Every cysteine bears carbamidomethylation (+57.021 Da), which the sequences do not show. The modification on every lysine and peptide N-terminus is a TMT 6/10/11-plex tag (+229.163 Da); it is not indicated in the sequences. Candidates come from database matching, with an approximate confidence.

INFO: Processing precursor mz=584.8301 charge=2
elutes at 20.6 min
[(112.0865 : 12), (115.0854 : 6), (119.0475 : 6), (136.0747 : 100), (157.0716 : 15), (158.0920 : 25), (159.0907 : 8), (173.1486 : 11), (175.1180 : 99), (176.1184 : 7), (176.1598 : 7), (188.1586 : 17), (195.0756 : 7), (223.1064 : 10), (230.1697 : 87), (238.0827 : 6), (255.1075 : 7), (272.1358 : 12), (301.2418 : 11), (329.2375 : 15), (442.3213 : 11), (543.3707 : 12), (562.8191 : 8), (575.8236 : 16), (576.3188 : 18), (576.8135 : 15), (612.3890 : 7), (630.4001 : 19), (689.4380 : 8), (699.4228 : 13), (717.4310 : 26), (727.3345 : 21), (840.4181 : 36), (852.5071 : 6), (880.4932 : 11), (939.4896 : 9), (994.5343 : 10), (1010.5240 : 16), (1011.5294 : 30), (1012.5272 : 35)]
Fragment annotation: 136.0747 is immonium Y, 175.1180 is y1, 230.1697 is tag ion, 840.4181 is y7, 717.4310 is b5, 158.0920 is y1-17, 727.3345 is y6, 630.4001 is b4, 576.3188 is parent-17^2, 575.8236 is parent-18^2, 329.2375 is b1, 699.4228 is b5-18, 543.3707 is b3, 112.0865 is immonium R-17, 272.1358 is y2-17, 301.2418 is a1, 442.3213 is b2, 880.4932 is b6, 994.5343 is b7, 689.4380 is a5, 612.3890 is b4-18
Candidate sequences: {"VLTSSYNR": "99%"}
Molecular formula: C48[13C]4H86N13[15N]O16 | Calculated mass: 1167.6451 Da | Observed mass: 1167.646 Da

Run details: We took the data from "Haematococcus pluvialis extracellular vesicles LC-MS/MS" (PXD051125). Sample conditions: organism: Haematococcus pluvialis; material: extracellular vesicles from culture medium; treatment: high light (350 µmol/m2/s) and sodium acetate (45 mM) stress; extract: exosome protein extraction kit, tryptic peptides; method: TMT labelling, HPLC fractionation, LC-MS/MS. Enzymatic digestion was performed using trypsin.